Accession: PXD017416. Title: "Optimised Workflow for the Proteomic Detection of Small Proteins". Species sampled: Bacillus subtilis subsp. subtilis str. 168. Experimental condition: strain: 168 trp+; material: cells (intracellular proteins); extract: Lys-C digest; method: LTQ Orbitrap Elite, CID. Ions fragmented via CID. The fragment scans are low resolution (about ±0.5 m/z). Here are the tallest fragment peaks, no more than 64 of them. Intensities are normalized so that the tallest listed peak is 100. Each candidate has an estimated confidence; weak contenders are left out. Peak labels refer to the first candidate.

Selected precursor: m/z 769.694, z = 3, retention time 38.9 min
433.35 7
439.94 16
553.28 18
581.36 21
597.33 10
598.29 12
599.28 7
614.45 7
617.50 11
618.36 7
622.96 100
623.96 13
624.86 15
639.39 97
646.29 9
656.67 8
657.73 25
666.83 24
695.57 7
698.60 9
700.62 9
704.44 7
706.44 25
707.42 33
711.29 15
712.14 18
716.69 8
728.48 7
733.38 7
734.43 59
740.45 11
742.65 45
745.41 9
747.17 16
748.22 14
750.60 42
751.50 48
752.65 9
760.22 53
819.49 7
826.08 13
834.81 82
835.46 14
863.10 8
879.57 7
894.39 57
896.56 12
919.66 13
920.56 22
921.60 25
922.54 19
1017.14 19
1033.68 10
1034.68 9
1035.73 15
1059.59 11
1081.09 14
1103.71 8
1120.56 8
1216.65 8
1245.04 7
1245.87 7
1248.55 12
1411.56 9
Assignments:
mz,ion
639.39,y6
896.56,y8
1059.59,y9
707.42,y12++
747.17,b6
894.39,b7
1120.56,b9
1248.55,b10
624.86,b10++
1411.56,b11
706.44,b11++
834.81,b13++
1017.14,b17++
1081.09,b18++
879.57,y8-NH3
826.08,b13-H2O++
Possible peptides: {"AFFHDEFPEQYQEPPGLQK": "very high"}
Formula: C108H147N25O32
Calculated mass: 2306.0644 Da
Share of listed intensity explained: 34%
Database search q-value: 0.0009
Protein: Uncharacterized oxidoreductase YhxD (yhxD, P40398)
Species: Bacillus subtilis
Neutral mass: 2306.060 Da
Residues the ladder does not order: A1-E6, P8-E9, Q12-E13, P14-L17